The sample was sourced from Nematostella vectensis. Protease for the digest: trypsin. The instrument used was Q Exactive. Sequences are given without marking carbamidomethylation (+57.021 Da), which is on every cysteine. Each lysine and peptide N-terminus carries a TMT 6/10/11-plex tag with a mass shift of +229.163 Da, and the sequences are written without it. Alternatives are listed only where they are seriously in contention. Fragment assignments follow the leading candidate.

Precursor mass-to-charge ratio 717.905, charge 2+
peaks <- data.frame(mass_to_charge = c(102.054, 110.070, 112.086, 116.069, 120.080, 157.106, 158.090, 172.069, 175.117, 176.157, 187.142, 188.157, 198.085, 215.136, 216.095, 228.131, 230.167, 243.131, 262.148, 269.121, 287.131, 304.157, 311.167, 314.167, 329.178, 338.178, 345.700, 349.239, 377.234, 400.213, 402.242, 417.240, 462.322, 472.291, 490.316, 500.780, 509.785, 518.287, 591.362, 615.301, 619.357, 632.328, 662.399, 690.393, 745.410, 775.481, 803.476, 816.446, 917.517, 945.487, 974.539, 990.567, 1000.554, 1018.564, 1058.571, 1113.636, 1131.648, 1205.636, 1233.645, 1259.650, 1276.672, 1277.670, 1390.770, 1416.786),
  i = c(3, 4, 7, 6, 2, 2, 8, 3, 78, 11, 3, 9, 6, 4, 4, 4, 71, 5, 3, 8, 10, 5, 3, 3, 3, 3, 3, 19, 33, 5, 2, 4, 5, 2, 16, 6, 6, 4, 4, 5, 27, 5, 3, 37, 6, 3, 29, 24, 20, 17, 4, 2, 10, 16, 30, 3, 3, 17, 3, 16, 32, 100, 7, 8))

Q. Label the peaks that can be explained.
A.
175.117  y1 +R
304.157  y2 +E
417.240  y3 +I
518.287  y4 +T
632.328  y5 +N
745.410  y6 +L
816.446  y7 +A
945.487  y8 +E
1058.571  y9 +L
377.234  b1 +F
490.316  b2 +L
619.357  b3 +E
690.393  b4 +A
803.476  b5 +L
917.517  b6 +N
1018.564  b7 +T
1131.648  b8 +I
157.106  y1-H2O
158.090  y1-NH3
287.131  y2-NH3
400.213  y3-NH3
615.301  y5-NH3
1000.554  b7-H2O
1113.636  b8-H2O
349.239  a1
462.322  a2
591.362  a3
662.399  a4
775.481  a5
990.567  a7
187.142  int. TI-CO
198.085  int. NT-H2O
215.136  int. TI
216.095  int. NT
228.131  int. LN
243.131  int. LE
311.167  int. LNT-H2O
314.167  int. LEA
329.178  int. LNT
102.054  imm(E)
112.086  imm(R-NH3)
120.080  imm(F)
230.167  cleaved tag

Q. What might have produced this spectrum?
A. FLEALNTIER (99%)

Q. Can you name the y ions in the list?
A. y1, y2, y3, y4, y5, y6, y7, y8 and y9.